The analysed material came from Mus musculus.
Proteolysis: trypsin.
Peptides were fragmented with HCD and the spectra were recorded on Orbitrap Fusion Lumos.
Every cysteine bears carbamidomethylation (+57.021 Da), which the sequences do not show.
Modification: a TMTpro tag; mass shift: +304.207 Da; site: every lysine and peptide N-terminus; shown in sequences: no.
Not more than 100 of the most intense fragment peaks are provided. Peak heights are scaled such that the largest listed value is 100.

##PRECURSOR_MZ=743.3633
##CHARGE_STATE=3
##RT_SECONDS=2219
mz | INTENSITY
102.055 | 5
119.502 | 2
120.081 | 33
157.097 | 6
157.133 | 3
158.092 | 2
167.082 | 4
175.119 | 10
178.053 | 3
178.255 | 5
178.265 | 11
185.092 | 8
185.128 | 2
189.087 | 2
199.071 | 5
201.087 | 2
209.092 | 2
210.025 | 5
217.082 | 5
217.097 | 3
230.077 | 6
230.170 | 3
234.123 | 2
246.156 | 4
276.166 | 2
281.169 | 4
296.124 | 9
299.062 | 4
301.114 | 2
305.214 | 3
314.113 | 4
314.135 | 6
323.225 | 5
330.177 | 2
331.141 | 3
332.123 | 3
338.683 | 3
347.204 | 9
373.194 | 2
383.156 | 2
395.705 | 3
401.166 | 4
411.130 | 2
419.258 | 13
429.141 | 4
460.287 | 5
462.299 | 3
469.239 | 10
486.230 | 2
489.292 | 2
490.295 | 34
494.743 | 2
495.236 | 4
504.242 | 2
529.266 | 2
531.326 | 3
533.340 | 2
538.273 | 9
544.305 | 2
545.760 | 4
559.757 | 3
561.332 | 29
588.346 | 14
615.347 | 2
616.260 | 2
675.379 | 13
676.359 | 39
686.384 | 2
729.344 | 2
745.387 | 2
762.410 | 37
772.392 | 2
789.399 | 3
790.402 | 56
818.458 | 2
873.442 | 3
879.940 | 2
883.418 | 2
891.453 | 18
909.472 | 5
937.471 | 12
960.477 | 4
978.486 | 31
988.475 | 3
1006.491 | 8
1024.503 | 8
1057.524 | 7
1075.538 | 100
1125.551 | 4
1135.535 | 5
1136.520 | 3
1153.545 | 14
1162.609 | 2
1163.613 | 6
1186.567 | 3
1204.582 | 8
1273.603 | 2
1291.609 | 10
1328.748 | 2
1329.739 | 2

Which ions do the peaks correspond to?
y1 at 175.12, y2 at 246.16, y3 at 347.20, y4 at 460.29, y5 at 531.33, y6 at 588.35, y7 at 675.38, y8 at 762.41, y9 at 891.45, y10 at 978.49, y11 at 1075.54, y11++ at 538.27, y12 at 1204.58, y13 at 1291.61, b1 at 419.26, b2 at 490.30, b3 at 561.33, b4 at 676.36, b5 at 790.40, b6 at 937.47, b7 at 1024.50, b8 at 1153.55, y1-NH3 at 158.09, y3-NH3 at 330.18, y8-NH3 at 745.39, y8-NH3++ at 373.19, y9-H2O at 873.44, y10-H2O at 960.48, y11-H2O at 1057.52, y11-H2O++ at 529.27, y12-H2O at 1186.57, y13-H2O at 1273.60, b3-NH3 at 544.31, b5-H2O at 772.39, b7-H2O at 1006.49, b8-H2O at 1135.54, b8-NH3 at 1136.52, a2 at 462.30, a3 at 533.34, a6 at 909.47, a8 at 1125.55, int. PS-CO at 157.10, int. AI-CO at 157.13, int. PS-H2O at 167.08, int. PS at 185.09, int. AI at 185.13, int. SE-CO at 189.09, int. SE-H2O at 199.07, int. SE at 217.08, int. DN at 230.08, int. SEP-H2O at 296.12, int. ADN at 301.11, int. SEP at 314.14, int. SEPS at 401.17, immonium E at 102.06, immonium F at 120.08, whole tag at 305.21

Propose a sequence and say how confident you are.
NAADNFSEPSESSGAITAR - 99%

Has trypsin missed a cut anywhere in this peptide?
No, none.